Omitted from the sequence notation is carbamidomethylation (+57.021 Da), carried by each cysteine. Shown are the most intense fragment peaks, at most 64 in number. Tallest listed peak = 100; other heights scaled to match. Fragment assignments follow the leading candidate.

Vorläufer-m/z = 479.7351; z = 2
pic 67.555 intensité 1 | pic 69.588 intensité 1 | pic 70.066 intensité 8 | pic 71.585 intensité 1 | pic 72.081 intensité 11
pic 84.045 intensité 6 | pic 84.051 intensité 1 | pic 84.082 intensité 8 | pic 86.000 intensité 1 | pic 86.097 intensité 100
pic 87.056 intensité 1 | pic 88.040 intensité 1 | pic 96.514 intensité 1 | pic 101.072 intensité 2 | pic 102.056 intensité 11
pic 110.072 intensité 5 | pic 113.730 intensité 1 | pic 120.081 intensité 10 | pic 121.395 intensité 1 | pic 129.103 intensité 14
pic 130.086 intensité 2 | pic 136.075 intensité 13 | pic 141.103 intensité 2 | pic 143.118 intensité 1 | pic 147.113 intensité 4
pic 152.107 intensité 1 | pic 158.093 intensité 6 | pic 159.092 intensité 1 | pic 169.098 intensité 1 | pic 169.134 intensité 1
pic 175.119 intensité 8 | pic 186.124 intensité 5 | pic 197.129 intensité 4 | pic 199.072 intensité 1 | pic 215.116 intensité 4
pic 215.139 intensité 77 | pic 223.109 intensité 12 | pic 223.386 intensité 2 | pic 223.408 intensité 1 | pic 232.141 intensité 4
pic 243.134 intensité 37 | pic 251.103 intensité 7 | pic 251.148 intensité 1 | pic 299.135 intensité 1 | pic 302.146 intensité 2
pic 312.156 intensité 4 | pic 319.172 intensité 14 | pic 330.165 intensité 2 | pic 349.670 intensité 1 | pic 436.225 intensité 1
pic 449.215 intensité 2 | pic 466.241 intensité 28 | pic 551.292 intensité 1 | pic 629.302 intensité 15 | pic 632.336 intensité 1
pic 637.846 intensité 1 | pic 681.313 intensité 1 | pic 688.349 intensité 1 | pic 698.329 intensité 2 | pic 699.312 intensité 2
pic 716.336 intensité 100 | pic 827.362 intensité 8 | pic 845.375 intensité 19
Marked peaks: 175.119 (y_1 +R); 232.141 (y_2 +G); 319.172 (y_3 +S); 466.241 (y_4 +F); 629.302 (y_5 +Y); 716.336 (y_6 +S); 845.375 (y_7 +E); 243.134 (b_2 +LE); 330.165 (b_3 +S); 158.093 (y_1-NH3); 215.116 (y_2-NH3); 302.146 (y_3-NH3); 449.215 (y_4-NH3); 698.329 (y_6-H2O); 699.312 (y_6-NH3); 349.670 (y_6-H2O^2); 827.362 (y_7-H2O); 312.156 (b_3-H2O); 215.139 (a_2); 223.109 (internal SY-CO); 251.103 (internal SY); 84.045 (imm. E-H2O); 86.097 (imm. L/I); 102.056 (imm. E); 120.081 (imm. F); 136.075 (imm. Y)
ID: LESYFSGR
Posterior probability: 0.99
PTMs: none
Theoretical neutral mass: 957.4556 Da
Mass error: +0.1 ppm
Share of listed intensity explained: 83%
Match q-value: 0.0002
Observed mass: 957.456 Da
Residues whose order the peaks leave open: none

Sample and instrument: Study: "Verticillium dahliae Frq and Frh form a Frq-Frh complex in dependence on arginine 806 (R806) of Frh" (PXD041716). Taxon: Verticillium dahliae JR2. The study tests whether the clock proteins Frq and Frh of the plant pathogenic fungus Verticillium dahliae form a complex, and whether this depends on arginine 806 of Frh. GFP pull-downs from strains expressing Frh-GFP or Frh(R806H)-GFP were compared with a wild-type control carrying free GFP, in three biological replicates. The sample: strain: JR2; material: mycelium; medium: simulated xylem medium; time: 2 days; extract: GFP pull-down eluate. Protein digestion was performed with trypsin. Spectra were acquired on Q Exactive HF. Fragment m/z values are singly charged equivalents where a charge could be assigned, and as recorded otherwise.